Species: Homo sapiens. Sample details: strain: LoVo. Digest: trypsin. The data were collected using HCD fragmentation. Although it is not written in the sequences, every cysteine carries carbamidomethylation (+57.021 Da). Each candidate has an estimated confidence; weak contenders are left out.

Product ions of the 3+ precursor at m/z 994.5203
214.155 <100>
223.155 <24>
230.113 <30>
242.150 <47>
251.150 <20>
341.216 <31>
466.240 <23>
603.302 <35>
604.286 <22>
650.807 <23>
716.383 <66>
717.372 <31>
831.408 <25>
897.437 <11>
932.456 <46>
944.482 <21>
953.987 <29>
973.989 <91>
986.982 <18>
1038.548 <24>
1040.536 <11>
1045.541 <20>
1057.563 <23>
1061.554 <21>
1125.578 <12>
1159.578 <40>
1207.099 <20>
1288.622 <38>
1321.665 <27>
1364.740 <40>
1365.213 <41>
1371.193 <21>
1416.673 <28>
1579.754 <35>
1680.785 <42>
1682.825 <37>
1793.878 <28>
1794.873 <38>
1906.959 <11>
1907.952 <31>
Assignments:
y3	466.240
y4	603.302
y5	716.383
y6	831.408
y7	932.456
y8	1045.541
y9	1159.578
y10	1288.622
y11	1416.673
y12	1579.754
y13	1680.785
y14	1793.878
y14^2+	897.437
y15	1906.959
y15^2+	953.987
b2	242.150
b3	341.216
b8-H2O	944.482
b9-H2O	1057.563
a2	214.155
internal LH-CO	223.155
internal TQ	230.113
internal LH	251.150
y14 isotope	1794.873
Candidate: QIVTQYQTIILTYQENLTDLHQYR, probability 0.99
PTMs: none; Bond coverage: 15 of 23; Stretches of unproven order: Q1-I2, T4-I9, Q22-R24